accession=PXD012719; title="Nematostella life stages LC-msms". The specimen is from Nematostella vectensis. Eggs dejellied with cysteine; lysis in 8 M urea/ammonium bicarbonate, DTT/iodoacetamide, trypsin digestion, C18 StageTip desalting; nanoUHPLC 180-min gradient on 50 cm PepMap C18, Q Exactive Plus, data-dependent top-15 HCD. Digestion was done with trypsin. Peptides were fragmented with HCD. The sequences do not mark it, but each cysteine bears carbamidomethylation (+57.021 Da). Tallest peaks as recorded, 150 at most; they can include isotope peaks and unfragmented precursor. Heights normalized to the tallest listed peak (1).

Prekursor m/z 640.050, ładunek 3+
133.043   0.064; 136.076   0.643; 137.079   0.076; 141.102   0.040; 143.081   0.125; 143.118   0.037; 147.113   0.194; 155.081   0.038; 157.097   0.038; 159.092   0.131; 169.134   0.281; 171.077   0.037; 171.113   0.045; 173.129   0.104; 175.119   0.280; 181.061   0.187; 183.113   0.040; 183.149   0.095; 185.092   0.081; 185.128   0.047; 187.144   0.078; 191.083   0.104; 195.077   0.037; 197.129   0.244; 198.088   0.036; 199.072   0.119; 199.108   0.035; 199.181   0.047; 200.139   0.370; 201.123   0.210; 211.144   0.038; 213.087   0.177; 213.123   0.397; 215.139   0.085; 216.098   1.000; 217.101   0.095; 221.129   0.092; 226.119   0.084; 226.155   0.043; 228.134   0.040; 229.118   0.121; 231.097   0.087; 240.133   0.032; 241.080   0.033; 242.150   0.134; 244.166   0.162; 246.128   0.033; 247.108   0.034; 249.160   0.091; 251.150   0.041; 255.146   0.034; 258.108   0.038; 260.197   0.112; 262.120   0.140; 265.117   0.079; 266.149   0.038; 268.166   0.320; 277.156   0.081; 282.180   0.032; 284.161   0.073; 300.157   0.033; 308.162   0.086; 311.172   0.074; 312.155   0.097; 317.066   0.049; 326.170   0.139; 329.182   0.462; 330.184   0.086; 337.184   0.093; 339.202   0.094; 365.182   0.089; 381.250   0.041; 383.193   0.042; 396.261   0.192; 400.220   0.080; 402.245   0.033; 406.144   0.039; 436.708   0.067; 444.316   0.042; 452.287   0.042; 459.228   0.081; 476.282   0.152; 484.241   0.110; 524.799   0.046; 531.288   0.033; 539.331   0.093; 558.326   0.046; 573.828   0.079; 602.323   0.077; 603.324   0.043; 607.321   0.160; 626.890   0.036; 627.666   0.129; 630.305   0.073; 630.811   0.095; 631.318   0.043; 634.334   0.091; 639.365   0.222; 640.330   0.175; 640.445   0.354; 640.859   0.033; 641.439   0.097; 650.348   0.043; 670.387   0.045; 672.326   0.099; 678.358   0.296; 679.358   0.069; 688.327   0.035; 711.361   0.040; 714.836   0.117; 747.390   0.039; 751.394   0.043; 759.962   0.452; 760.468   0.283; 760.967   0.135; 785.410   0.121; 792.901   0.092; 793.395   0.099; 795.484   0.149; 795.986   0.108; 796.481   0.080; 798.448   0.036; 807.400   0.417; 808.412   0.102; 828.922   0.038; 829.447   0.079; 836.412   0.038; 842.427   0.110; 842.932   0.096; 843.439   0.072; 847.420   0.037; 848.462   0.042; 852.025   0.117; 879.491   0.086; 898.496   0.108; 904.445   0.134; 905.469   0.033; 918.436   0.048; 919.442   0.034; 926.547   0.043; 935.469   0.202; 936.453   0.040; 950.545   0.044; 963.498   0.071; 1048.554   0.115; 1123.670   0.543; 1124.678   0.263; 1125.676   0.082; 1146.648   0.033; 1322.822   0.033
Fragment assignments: {"147.113": "y1", "260.197": "y2", "187.144": "y3++", "444.316": "y4", "1123.670": "y11", "759.962": "y15++", "852.025": "y17++", "216.098": "b2", "329.182": "b3", "400.220": "b4", "198.088": "b2-H2O", "199.072": "b2-NH3", "311.172": "b3-H2O", "312.155": "b3-NH3", "383.193": "b4-NH3", "650.348": "b7-NH3", "1146.648": "b12-NH3", "573.828": "b12-NH3++", "268.166": "int. APV", "282.180": "int. LAP", "326.170": "int. LDP", "339.202": "int. APVA", "381.250": "int. LAPV", "396.261": "int. PVAK", "484.241": "int. PTGLD", "217.101": "b2 isotope", "330.184": "b3 isotope", "760.468": "y15++ isotope", "760.967": "y15++ 2nd isotope", "1124.678": "y11 isotope", "1125.676": "y11 2nd isotope"}
Shortlist: {"SQLAPVAKPTGLDPVAILK": "90%"}
Modifications: none
Matched intensity: 32%
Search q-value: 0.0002
Source protein: Uncharacterized protein (NEMVEDRAFT_v1g178940, A7RK66)
Protein positions: 271-289
Species: Nematostella vectensis
Order not shown by the fragments: S1-Q2, P5-K8, P9-V15